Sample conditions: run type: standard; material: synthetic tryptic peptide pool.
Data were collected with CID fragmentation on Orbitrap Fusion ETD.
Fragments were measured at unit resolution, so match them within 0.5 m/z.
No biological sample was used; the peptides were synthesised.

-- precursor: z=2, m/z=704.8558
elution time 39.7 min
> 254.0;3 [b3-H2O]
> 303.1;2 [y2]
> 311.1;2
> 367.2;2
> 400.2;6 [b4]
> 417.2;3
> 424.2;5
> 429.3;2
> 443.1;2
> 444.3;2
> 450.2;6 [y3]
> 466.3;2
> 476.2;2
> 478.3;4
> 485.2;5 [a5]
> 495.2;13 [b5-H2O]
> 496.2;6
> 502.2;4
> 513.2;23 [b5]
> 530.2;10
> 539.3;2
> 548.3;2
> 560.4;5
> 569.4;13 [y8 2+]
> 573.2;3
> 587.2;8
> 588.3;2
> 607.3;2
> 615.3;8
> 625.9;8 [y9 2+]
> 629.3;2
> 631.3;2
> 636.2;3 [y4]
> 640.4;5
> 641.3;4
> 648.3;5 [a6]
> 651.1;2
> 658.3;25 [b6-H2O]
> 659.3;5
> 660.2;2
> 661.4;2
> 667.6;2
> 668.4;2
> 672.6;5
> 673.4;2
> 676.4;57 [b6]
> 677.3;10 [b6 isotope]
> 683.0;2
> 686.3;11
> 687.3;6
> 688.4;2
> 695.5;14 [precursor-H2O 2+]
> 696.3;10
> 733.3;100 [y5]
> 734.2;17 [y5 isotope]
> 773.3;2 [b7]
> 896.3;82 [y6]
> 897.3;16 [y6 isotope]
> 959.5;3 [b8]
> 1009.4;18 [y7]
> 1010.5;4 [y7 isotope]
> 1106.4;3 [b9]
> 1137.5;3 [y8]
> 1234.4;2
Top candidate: ASIQIYPWM(+15.99)QR
Chance of being right: 99%
Mods: oxidation on M9; Molecular formula: C64H97N17O17S; Precursor mass error: +0.1 ppm; Intensity explained: 75%; Cleavages seen: 8 of 10; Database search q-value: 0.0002; Residues whose order the peaks leave open: A1-S2, Q10-R11